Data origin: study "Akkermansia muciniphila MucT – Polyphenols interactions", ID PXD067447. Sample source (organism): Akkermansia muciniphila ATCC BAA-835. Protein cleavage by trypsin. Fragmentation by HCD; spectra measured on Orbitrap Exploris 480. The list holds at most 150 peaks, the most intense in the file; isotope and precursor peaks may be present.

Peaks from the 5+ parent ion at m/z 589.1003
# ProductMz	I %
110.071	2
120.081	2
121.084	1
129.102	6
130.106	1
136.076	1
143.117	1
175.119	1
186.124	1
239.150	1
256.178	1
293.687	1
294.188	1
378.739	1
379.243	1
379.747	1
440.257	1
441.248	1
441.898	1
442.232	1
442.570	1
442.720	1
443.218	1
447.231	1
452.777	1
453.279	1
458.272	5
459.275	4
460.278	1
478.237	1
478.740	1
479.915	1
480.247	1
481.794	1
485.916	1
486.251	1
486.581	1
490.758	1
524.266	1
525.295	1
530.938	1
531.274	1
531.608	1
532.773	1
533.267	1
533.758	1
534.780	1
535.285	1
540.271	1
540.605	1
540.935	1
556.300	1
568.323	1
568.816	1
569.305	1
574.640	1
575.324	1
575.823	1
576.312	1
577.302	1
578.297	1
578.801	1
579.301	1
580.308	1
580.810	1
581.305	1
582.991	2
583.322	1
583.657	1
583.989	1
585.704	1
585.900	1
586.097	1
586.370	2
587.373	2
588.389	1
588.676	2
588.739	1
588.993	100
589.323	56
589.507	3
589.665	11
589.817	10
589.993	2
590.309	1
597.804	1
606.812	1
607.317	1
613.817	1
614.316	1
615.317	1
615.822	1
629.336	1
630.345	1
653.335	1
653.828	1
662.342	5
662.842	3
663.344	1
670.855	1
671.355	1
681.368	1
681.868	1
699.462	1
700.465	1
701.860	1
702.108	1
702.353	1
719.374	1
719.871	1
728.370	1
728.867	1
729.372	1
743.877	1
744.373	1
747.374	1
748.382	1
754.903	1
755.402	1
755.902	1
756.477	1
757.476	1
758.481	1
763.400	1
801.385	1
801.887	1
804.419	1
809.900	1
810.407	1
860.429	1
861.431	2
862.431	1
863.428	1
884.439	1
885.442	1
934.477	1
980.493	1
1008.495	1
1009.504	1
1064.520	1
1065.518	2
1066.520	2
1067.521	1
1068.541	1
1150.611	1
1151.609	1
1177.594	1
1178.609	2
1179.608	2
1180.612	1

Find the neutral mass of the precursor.
The neutral mass is 2940.465 Da, from (m/z − 1.00728) × 5.

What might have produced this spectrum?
{"HGADRLASFLSGKDYPASAIHGDKSQGR": "99%"}

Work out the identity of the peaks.
110.071 Imm-H; 120.081 Imm-F; 121.084 Imm-F+i; 136.076 Imm-Y; 175.119 y1; 441.898 y13(3+); 442.232 y13(3+)+i; 442.570 y13(3+)+2i; 442.720 y8(2+); 443.218 y8(2+)+i; 447.231 y4; 478.237 b9(2+); 478.740 b9(2+)+i; 485.916 b14(3+); 486.251 b14(3+)+i; 486.581 b14(3+)+2i; 490.758 y9-NH3(2+); 534.780 b10(2+); 535.285 b10(2+)+i; 540.271 b15(3+); 540.605 b15(3+)+i; 540.935 b15(3+)+2i; 575.324 y5; 577.302 y16(3+); 578.297 b11(2+); 578.801 b11(2+)+i; 579.301 b11(2+)+2i; 585.704 prec-NH3(5+); 585.900 prec-NH3(5+)+i; 586.097 prec-NH3(5+)+2i; 597.804 b12-H2O(2+); 606.812 b12(2+); 607.317 b12(2+)+i; 613.817 y12(2+); 614.316 y12(2+)+i; 653.335 y13-H2O(2+); 653.828 y13-NH3(2+); 662.342 y13(2+); 662.842 y13(2+)+i; 663.344 y13(2+)+2i; 670.855 b13(2+); 671.355 b13(2+)+i; 719.374 b14-H2O(2+); 719.871 b14-H2O(2+)+i; 728.370 b14(2+); 728.867 b14(2+)+i; 729.372 b14(2+)+2i; 743.877 y14(2+); 744.373 y14(2+)+i; 747.374 y7; 748.382 y7+i; 801.385 y15(2+); 801.887 y15(2+)+i; 809.900 b15(2+); 810.407 b15(2+)+i; 861.431 b25(3+); 884.439 y8; 885.442 y8+i; 980.493 y9-NH3; 1068.541 b10
Probable second peptide in the scan: VRFPESSGFGIKPVSR, charge 3, m/z 588.33; its peaks: 256.178 b2; 458.272 y4; 586.370 y5; 629.336 b5; 756.477 y7; 860.429 b8; 1064.520 b10; 1177.594 b11